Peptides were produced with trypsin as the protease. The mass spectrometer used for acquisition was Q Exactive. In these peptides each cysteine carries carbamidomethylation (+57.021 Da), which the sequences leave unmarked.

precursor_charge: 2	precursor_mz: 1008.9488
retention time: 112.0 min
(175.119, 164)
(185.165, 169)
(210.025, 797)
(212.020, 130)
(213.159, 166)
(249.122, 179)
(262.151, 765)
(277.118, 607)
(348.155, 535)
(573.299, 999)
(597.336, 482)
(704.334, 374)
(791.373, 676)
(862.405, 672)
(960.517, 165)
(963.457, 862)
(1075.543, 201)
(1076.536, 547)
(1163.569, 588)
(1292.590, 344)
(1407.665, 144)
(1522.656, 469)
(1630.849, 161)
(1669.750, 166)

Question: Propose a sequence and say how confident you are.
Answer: FEAFDDESLTASMPVDSR
Assignment confidence: near certain

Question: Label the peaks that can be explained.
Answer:
175.119: y1
262.151: y2
573.299: y5
704.334: y6
791.373: y7
862.405: y8
963.457: y9
1076.536: y10
1163.569: y11
1522.656: y14
1669.750: y15
277.118: b2
348.155: b3
249.122: a2

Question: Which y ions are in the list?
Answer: y1, y2, y5, y6, y7, y8, y9, y10, y11, y14 and y15.

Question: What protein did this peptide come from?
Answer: Putative esterase PA1618 (PA1618, Q9I3A4), residues 29 to 46.

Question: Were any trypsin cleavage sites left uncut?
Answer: No missed sites.